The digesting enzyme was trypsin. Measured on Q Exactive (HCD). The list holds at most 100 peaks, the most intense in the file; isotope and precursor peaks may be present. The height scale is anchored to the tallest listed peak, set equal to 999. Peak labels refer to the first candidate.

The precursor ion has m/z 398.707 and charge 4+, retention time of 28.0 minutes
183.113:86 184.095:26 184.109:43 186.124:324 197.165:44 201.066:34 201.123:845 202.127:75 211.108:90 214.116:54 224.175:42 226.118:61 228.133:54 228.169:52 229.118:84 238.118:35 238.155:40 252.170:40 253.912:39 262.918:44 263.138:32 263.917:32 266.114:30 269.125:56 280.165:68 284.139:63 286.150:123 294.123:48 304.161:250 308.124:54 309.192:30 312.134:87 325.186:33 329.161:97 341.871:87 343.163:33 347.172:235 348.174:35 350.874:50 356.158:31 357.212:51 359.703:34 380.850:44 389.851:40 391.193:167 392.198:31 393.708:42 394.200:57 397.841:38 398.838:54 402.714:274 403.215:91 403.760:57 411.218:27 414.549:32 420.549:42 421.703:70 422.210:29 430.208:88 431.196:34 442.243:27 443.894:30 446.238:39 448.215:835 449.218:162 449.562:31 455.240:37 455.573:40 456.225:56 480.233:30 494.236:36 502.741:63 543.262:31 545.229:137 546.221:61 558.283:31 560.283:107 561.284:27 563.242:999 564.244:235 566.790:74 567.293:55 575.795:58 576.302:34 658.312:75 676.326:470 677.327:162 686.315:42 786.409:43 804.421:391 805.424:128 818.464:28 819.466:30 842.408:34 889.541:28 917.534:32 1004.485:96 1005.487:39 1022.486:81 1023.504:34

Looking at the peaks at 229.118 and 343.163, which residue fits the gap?
Gap 114.045: asparagine (N), residue mass 114.043.

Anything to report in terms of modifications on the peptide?
Yes. Modification list: dioxidation on W6.

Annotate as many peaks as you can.
304.161 y(2), 391.193 y(3), 448.215 y(4), 563.242 y(5), 676.326 y(6), 804.421 y(7), 402.714 y(7)++, 1022.486 y(8), 575.795 y(9)++, 455.240 y(11)+++, 229.118 b(2), 343.163 b(3), 286.150 y(2)-H2O, 430.208 y(4)-H2O, 545.229 y(5)-H2O, 546.221 y(5)-NH3, 658.312 y(6)-H2O, 786.409 y(7)-H2O, 393.708 y(7)-H2O++, 1004.485 y(8)-H2O, 502.741 y(8)-H2O++, 566.790 y(9)-H2O++, 211.108 b(2)-H2O, 201.123 a(2), 394.200 precursor-H2O++++, 228.133 internal-IN, 228.169 internal-VK, 347.172 internal-KW(diox), 357.212 internal-KID, 446.238 internal-VKW(diox), 560.283 internal-NVKW(diox), 202.127 a(2) iso1, 348.174 internal-KW(diox) iso1, 392.198 y(3) iso1, 403.215 y(7)++ iso1, 449.218 y(4) iso1, 455.573 y(11)+++ iso1, 561.284 internal-NVKW(diox) iso1, 564.244 y(5) iso1, 567.293 y(9)-H2O++ iso1, 576.302 y(9)++ iso1, 677.327 y(6) iso1, 805.424 y(7) iso1, 1005.487 y(8)-H2O iso1

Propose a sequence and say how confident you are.
DINVKW(diox)KIDGSER
Conf.: fairly high, 85%
Other possibilities: none

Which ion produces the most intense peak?
Ion: y(5). m/z: 563.242. Corresponds to the last 5 residues (DGSER), charge 1+.

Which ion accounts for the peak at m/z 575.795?
m/z 575.795 corresponds to y(9)++, i.e. the last 9 residues (KWKIDGSER), charge 2+.

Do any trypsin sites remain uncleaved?
2 found, after K5 and K7.